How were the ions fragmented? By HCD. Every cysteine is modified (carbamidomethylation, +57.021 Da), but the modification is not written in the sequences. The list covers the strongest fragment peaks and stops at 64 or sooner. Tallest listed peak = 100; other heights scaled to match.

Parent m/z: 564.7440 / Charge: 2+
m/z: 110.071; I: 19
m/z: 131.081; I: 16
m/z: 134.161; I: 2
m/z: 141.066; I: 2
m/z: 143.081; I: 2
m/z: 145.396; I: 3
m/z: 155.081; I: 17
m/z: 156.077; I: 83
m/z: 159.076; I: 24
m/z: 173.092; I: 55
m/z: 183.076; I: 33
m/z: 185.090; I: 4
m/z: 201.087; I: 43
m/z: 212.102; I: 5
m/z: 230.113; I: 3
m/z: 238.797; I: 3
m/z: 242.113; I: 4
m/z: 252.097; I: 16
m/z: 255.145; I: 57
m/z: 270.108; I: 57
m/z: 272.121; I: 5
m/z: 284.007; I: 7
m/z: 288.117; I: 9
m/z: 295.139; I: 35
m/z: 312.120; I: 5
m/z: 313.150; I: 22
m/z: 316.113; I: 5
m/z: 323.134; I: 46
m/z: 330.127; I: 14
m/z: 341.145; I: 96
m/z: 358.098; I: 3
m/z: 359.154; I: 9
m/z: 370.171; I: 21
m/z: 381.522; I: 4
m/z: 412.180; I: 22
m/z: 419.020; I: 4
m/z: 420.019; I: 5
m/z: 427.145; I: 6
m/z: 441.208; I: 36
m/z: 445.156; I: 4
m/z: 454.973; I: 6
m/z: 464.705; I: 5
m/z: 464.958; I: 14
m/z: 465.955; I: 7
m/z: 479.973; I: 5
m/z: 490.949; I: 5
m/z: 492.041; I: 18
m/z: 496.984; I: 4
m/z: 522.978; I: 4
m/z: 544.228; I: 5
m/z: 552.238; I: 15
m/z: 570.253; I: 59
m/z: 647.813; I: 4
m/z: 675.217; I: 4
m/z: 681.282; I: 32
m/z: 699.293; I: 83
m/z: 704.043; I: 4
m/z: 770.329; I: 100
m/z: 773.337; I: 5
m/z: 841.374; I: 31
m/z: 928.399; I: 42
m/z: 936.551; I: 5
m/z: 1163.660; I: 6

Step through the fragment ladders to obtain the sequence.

From precursor m/z 564.7440 and charge 2+, the neutral mass comes to 1127.473 Da.

The y series is read from the C-terminus and starts from water plus a proton (19.018):
y1 156.077: +137.059 = H
y2 255.145: +99.068 = V
y3 370.171: +115.026 = D
y4 441.208: +71.037 = A
y5 570.253: +129.045 = E
y6 699.293: +129.040 = E
y7 770.329: +71.036 = A
y8 841.374: +71.045 = A
y9 928.399: +87.025 = S
Between the last y ion and the whole peptide (MH+): 200.08 = a gap that could be A + E

b ladder, starting at 1.007 for a proton, read from the N-terminus:
b2 201.087: +200.080 = a gap that could be A + E
b3 288.117: +87.030 = S
b4 359.154: +71.037 = A

These steps get as far as [200.080 Da]SAAEEADVH, leaving the gaps open.

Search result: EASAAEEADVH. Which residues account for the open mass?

200.080 = EA (calculated 200.080)
Total: 1127.473 Da calculated, 1127.473 Da from the precursor.

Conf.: 99%
Fragment annotation:
- 770.329: y(7)
- 341.145: b(4)-H2O
- 156.077: y(1)
- 699.293: y(6)
- 570.253: y(5)
- 270.108: b(3)-H2O
- 255.145: y(2)
- 173.092: a(2)
- 201.087: b(2)
- 928.399: y(9)
- 441.208: y(4)
- 183.076: b(2)-H2O
- 681.282: y(6)-H2O
- 841.374: y(8)
- 159.076: int AS
- 412.180: b(5)-H2O
- 370.171: y(3)
- 110.071: imm(H)
- 131.081: int AS-CO
- 552.238: y(5)-H2O
- 330.127: int AEE
- 359.154: b(4)
- 288.117: b(3)
- 316.113: int EAD
- 212.102: int ASA-H2O
- 312.120: int AEE-H2O
- 464.705: y(9)++
- 445.156: int EEAD
- 230.113: int ASA
- 143.081: int AA
- 141.066: int AS-H2O